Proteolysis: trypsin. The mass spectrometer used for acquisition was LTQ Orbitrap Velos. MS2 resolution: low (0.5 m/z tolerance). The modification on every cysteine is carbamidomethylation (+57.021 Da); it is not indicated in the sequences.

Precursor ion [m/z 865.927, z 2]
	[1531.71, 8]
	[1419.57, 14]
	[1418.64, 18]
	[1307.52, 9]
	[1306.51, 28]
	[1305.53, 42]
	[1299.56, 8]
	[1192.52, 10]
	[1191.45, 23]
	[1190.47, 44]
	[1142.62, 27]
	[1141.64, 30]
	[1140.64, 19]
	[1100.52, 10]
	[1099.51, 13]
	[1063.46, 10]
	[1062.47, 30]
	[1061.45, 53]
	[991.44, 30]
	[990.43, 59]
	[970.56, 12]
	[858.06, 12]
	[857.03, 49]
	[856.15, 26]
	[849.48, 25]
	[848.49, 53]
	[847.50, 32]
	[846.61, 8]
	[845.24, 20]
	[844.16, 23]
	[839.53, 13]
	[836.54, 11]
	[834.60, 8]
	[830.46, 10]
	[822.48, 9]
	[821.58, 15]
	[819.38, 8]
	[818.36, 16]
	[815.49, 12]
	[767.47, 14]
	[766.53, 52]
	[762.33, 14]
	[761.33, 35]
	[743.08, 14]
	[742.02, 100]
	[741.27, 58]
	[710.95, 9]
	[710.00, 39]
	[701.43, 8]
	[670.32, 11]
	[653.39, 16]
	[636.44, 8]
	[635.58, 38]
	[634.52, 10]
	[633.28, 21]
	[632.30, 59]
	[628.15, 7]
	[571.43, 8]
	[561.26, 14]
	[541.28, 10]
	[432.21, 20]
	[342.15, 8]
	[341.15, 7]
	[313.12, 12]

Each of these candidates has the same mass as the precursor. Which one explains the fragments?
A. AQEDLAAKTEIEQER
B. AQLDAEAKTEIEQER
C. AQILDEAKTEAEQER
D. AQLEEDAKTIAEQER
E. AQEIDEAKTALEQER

(C)

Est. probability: 99%
Peak annotations: [(313.12, "b(3)"), (432.21, "y(3)"), (541.28, "b(5)"), (561.26, "y(4)"), (632.30, "y(5)"), (633.28, "y(5) iso1"), (653.39, "y(11)^2+ or b(6)-NH3"), (670.32, "b(6)"), (710.00, "y(12)^2+"), (741.27, "b(7)"), (761.33, "y(6)"), (762.33, "y(6) iso1"), (766.53, "y(13)^2+"), (830.46, "y(14)^2+"), (857.03, "parent-H2O^2+"), (970.56, "b(9)"), (990.43, "y(8)"), (991.44, "y(8) iso1"), (1061.45, "y(9)"), (1062.47, "y(9) iso1"), (1099.51, "b(10)"), (1100.52, "b(10) iso1"), (1190.47, "y(10)"), (1191.45, "y(10) iso1"), (1299.56, "b(12)"), (1305.53, "y(11)"), (1306.51, "y(11) iso1"), (1418.64, "y(12)"), (1419.57, "y(12) iso1"), (1531.71, "y(13)")]